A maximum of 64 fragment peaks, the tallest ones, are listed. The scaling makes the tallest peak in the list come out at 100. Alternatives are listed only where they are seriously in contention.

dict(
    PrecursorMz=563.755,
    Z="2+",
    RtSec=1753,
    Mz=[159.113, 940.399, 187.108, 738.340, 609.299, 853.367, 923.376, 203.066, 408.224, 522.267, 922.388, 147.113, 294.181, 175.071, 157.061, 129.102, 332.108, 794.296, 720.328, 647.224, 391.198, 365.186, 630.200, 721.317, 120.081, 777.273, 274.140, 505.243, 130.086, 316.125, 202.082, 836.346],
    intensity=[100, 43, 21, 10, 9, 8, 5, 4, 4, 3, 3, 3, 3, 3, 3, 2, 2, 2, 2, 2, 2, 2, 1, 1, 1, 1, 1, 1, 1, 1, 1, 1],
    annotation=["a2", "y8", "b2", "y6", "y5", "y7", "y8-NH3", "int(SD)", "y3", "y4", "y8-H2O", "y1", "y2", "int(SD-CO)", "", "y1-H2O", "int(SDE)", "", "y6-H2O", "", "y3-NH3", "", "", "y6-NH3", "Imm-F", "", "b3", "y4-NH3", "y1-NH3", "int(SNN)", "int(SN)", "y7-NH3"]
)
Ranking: {"SVSDESNNFK": 0.99}
Modified residues: none; Molecular formula: C46H71N13O20; Bonds covered: 8 of 9; From protein: Actinin-like protein, putative (EHI_155290, C4LW82); Position in protein: 122-131; Organism: Entamoeba histolytica; Order taken from the database: S1-V2

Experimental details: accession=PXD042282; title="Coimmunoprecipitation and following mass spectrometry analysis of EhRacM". Sample origin: Entamoeba histolytica HM-1:IMSS. Conditions of this sample: strain: HM-1:IMSS; material: trophozoites; genotype: empty vector (pEhEx-HA mock); treatment: DSP crosslinking; medium: BIS medium; extract: anti-HA co-immunoprecipitation eluate. Proteolytic enzyme: trypsin. Source instrument: Orbitrap Fusion Lumos.